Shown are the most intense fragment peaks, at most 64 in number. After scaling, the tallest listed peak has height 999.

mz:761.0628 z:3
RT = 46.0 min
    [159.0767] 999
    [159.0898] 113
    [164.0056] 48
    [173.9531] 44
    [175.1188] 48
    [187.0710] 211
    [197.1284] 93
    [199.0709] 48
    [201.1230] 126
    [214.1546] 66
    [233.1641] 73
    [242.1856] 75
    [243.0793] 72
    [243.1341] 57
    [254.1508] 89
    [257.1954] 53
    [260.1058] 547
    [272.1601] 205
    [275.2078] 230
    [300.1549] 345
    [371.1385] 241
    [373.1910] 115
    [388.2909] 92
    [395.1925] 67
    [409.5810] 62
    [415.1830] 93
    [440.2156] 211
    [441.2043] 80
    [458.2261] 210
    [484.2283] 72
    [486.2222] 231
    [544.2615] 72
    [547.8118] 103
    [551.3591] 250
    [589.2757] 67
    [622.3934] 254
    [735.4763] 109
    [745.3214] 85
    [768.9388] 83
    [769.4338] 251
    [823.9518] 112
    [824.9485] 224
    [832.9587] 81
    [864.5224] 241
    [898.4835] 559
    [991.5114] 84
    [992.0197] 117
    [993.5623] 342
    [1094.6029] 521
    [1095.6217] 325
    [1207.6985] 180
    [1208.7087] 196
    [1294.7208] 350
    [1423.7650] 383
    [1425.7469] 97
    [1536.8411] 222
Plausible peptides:
* ADLE(+57.02)MQIESLTEELAYLKK (90%)
PTMs: carbamidomethylation on E4
Theoretical neutral mass: 2280.1559 Da
Precursor mass error: +4.7 ppm
Cleavages seen: 16 of 18
Protein: Keratin, type I cytoskeletal 10 (KRT10, P13645)
Location: 267-285
Measured neutral mass: 2280.167 Da
Order not fixed by the main ion series: A1-D2
Peak annotations:
- a2, 159.0767
- y15++, 898.4835
- int MQ, 260.1058
- y9, 1094.6029
- y12, 1423.7650
- y11, 1294.7208
- b3, 300.1549
- y8, 993.5623
- y5, 622.3934
- y4, 551.3591
- y7, 864.5224
- b4, 486.2222
- y2, 275.2078
- y13, 1536.8411
- b2, 187.0710
- a4, 458.2261
- a3, 272.1601
- y10 isotope, 1208.7087
- y10, 1207.6985
- int SL, 201.1230
- y16++ isotope, 992.0197
- int MQI, 373.1910
- y14-H2O++, 823.9518
- y6, 735.4763
- y9++, 547.8118
- int DLE(+57.02), 415.1830
- y3, 388.2909
- b6, 745.3214
- y16++, 991.5114
- y13++, 768.9388
- y14++, 832.9587
- int LK, 242.1856
- int IE, 243.1341
- y2-H2O, 257.1954

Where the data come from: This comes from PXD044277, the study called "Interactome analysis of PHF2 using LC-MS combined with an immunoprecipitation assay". The sample originates from Homo sapiens. Conditions of this sample: strain: HepG2; material: cells; genotype: overexpression of Flag/SBP-tagged PHF2; extract: anti-Flag affinity pull-down; treatment: bait: Flag/SBP-PHF2. Enzyme: trypsin. Fragmentation by HCD; spectra measured on Q Exactive.